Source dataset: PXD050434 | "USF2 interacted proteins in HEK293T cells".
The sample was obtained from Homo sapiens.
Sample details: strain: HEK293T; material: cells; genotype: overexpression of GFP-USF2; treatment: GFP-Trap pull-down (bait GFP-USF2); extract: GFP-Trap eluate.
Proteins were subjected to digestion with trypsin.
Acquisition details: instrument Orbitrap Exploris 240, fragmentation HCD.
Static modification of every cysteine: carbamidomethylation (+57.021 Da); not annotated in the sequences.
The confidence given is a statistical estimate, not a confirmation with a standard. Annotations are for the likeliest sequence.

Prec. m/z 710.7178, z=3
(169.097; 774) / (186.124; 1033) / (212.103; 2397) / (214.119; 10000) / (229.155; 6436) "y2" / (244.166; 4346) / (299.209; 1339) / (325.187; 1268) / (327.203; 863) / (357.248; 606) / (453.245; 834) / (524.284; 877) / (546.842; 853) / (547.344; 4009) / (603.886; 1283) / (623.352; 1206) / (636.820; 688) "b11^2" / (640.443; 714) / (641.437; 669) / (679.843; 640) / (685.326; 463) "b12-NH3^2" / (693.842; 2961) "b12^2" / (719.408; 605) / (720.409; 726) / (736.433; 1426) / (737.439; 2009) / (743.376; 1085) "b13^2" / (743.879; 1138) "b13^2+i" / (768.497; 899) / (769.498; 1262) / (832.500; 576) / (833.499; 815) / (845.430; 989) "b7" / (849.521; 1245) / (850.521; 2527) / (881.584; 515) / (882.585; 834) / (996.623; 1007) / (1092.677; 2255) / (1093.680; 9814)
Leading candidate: TELHLNHLAENNVFGIVPL
Probability correct: 85%
Competing matches: something unlisted [15%]
Chemical formula: C97H152N26O28
Calculated monoisotopic mass: 2129.1269 Da
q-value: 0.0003
Species: Homo sapiens
Precursor neutral mass: 2129.132 Da
Peptide ends: one end was not made by the enzyme